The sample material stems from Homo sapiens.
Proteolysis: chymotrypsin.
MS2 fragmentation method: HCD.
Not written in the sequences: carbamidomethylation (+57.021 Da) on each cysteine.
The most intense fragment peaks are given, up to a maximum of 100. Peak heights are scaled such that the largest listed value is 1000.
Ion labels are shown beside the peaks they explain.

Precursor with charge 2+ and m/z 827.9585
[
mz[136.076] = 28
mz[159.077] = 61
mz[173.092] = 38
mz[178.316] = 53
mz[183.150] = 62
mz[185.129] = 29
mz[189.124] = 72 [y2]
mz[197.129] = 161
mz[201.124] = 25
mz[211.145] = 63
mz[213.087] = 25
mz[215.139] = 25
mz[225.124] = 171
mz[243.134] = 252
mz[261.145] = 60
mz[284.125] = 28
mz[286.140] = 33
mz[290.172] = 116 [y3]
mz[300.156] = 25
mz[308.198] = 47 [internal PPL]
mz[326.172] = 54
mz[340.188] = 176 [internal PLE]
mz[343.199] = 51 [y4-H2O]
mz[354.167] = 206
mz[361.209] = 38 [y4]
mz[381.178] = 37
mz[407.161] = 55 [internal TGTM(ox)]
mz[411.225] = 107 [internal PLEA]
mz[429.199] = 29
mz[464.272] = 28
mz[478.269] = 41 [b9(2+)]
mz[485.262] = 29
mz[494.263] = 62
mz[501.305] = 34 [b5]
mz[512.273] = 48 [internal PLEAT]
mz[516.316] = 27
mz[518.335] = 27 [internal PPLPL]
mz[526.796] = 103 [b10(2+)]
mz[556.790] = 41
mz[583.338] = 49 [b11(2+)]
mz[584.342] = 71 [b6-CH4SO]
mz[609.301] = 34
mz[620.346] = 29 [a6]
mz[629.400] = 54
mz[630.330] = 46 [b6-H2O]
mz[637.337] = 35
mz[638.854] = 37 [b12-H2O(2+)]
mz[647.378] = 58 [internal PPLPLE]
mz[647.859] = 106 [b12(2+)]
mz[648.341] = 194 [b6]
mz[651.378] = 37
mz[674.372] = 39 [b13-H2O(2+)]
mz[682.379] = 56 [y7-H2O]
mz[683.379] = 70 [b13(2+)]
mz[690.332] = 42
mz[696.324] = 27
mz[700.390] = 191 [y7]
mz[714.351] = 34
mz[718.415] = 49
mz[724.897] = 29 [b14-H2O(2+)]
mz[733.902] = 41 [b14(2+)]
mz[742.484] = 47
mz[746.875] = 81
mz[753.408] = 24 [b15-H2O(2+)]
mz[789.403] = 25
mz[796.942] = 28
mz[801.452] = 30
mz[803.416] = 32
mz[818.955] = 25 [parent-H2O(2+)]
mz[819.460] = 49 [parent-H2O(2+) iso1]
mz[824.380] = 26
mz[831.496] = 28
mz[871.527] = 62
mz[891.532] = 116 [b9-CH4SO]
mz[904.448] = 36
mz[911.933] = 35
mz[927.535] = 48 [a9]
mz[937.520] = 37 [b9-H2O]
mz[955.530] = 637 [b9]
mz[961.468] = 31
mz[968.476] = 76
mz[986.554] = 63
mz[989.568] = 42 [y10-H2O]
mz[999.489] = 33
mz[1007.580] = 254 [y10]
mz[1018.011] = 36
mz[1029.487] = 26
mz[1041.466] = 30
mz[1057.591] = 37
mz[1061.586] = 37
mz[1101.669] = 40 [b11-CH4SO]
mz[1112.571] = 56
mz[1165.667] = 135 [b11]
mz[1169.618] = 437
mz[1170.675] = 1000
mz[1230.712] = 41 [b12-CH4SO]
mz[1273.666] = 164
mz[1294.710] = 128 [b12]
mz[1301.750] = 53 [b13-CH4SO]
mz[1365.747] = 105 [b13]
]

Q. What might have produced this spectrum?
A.
1) KITGTM(ox)PPLPLEATGL - 99%
Likely co-fragmented peptide: GREGVQKEDIPPADLSDQVPDTESETRILL, charge 4, m/z 827.67; its peaks: 831.496 (y7); 999.489 (b9); 1061.586 (y9); 1112.571 (b10); 1273.666 (y11)